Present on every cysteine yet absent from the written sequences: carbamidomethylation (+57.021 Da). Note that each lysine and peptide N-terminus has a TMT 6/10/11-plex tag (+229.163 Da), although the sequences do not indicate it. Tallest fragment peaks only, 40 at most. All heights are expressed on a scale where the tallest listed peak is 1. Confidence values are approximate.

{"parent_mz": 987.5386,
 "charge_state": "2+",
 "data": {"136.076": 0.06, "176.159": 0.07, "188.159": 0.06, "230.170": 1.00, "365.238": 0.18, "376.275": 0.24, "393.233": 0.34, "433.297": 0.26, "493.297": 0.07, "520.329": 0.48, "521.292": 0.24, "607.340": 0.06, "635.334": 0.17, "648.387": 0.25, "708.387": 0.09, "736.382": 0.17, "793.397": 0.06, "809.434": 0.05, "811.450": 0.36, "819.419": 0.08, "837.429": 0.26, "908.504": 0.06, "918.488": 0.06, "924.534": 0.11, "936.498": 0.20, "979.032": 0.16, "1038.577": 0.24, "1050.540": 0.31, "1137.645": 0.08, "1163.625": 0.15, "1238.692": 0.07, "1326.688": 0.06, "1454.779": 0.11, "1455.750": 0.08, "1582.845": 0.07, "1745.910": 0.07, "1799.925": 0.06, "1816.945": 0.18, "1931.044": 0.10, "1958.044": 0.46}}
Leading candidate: YQNTTVNIYQSGK (prob. 0.99)
Modifications: only the fixed ones
Matched intensity: 82%
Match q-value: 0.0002
Protein: Ribonuclease HIII (rnhC, Q99UW5)
Protein's organism: Staphylococcus aureus
Measured neutral mass: 1973.063 Da
Explained peaks:
230.170: intact tag
520.329: y3
811.450: y5
393.233: b1
1050.540: b7
433.297: y2
837.429: b5
648.387: y4
521.292: b2
376.275: y1
1038.577: y7
936.498: b6
365.238: a1
635.334: b3
736.382: b4
979.032: p-NH3^2
1163.625: b8
924.534: y6
708.387: a4
1137.645: y8
819.419: b5-H2O
493.297: a2
1238.692: y9
908.504: a6
607.340: a3
136.076: immonium Y
918.488: b6-H2O
1326.688: b9
809.434: a5

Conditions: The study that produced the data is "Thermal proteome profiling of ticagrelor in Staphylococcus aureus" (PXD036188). The sample was sourced from Staphylococcus aureus. Conditions of this sample: tmt mix: ticagrelor doses and temperatures (2D thermal proteome profiling). The digestion used trypsin. Spectra from Q Exactive.